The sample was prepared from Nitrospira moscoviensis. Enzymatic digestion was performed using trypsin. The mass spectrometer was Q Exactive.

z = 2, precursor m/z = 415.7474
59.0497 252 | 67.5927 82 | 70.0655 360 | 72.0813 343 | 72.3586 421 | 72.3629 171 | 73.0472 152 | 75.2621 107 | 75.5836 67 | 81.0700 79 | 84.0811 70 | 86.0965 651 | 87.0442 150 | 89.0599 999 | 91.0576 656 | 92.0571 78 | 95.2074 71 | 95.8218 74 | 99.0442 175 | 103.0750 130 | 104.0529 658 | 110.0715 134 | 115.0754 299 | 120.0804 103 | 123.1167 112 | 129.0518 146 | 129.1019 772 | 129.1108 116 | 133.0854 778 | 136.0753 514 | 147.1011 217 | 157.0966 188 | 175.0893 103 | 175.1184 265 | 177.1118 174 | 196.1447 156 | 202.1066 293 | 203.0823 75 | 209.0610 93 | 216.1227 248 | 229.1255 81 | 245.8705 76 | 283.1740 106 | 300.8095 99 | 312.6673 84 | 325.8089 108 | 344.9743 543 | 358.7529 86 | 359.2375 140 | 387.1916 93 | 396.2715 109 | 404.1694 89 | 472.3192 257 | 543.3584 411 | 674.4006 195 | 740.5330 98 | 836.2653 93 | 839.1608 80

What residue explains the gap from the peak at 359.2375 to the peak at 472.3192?
The step is 113.0817; leucine or isoleucine (L/I) has residue mass 113.0841 and matches it.

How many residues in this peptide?
8 residues.

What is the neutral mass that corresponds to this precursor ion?
The neutral mass is 829.480 Da, from (m/z − 1.00728) × 2.

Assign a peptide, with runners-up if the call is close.
GVMALLAR
Match probability: 99%

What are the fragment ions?
72.0813: immonium V
86.0965: immonium L/I
104.0529: immonium M
129.1019: a2
157.0966: b2
175.1184: y1
229.1255: y2-NH3
359.2375: y3
472.3192: y4
543.3584: y5
674.4006: y6

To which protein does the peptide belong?
Uroporphyrin-III C-methyltransferase (cbiG, A0A0K2GBQ5), residues 259 to 266.

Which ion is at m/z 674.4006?
The peak at m/z 674.4006 comes from y6, that is, the last 6 residues (MALLAR), charge 1+.

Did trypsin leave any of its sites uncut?
No, none.